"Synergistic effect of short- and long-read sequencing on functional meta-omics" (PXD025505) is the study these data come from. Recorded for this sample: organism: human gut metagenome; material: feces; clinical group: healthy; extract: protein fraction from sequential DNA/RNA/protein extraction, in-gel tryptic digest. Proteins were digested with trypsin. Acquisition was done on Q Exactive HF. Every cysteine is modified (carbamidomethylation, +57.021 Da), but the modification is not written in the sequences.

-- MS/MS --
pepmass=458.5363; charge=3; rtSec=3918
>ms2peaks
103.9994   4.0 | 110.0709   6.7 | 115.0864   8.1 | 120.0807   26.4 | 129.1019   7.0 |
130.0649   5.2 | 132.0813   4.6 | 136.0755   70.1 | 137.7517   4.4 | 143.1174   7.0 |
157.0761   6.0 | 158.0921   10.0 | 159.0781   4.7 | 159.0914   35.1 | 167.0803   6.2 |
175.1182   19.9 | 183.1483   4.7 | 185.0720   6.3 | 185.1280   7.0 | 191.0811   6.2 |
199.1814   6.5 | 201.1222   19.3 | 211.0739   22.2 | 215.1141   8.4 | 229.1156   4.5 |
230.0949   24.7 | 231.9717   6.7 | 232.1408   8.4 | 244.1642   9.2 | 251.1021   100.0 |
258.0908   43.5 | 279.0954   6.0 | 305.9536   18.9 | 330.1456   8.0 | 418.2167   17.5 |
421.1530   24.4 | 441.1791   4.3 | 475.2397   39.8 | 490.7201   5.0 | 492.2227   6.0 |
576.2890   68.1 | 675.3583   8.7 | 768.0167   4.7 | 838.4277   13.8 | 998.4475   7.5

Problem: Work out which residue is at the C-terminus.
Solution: Residue: arginine (R).

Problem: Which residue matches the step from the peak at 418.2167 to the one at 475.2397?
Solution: Gap of 57.0230 observed, consistent with residue mass 57.0215 for glycine (G).

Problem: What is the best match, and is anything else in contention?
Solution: DYPCYVTGWGR (very high, 99%)

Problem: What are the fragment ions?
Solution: 251.1021 (a2) | 136.0755 (imm Y) | 576.2890 (y5) | 258.0908 (PC internal) | 475.2397 (y4) | 159.0914 (imm W) | 230.0949 (PC-CO internal) | 421.1530 (YPC internal) | 175.1182 (y1) | 201.1222 (VT internal) | 418.2167 (y3) | 838.4277 (y7) | 158.0921 (y1-NH3) | 675.3583 (y6) | 215.1141 (y2-NH3) | 232.1408 (y2) | 998.4475 (y8) | 279.0954 (b2) | 490.7201 (y8-H2O^2)